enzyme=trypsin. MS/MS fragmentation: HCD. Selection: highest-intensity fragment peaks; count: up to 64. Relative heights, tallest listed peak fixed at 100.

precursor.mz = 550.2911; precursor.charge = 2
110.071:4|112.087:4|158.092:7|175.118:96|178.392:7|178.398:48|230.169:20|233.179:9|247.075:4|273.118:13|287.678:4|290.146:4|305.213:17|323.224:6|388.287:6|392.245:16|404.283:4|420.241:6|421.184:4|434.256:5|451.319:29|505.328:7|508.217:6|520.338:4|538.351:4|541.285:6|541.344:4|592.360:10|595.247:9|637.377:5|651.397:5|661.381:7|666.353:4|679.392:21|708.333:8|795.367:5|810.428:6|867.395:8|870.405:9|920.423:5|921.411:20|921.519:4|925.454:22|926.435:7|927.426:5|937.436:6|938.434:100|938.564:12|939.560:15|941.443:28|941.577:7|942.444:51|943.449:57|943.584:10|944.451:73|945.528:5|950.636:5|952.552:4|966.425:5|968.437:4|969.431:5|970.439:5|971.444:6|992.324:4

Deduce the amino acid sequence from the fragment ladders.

With a charge of 2+, the precursor at m/z 550.2911 amounts to 1098.568 Da as a neutral molecule.

Start at 19.018 (water plus a proton) and follow the y series from the C-terminus:
y1 175.118: +156.100 = R
y2 290.146: +115.028 = D
y3 421.184: +131.038 = M
y4 508.217: +87.033 = S
y5 595.247: +87.030 = S
y6 708.333: +113.086 = L/I
Whole peptide (MH+) minus the last y ion: 391.24 = S with the terminal +304.21

Reading the b ions from the N-terminus, with a proton (1.007) as the start:
b1 392.245: +391.238 = S with the terminal +304.21
b2 505.328: +113.083 = L/I
b3 592.360: +87.032 = S
b4 679.392: +87.032 = S
b5 810.428: +131.036 = M
b6 925.454: +115.026 = D
Step from the last b ion to MH+ less water: 156.11 = R

Match: [TMTpro]-SISSMDR, calculated mass 1098.566 Da. The ladders do not distinguish L from I.

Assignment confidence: almost certain, 99%
Annotated peaks: 112.09 = imm(R-17), 158.09 = y1-17, 175.12 = y1, 273.12 = y2-17, 290.15 = y2, 305.21 = intact tag, 392.25 = b1, 421.18 = y3, 505.33 = b2, 508.22 = y4, 541.29 = prec-18^2, 592.36 = b3, 595.25 = y5, 651.40 = a4, 661.38 = b4-18, 679.39 = b4, 708.33 = y6, 810.43 = b5, 925.45 = b6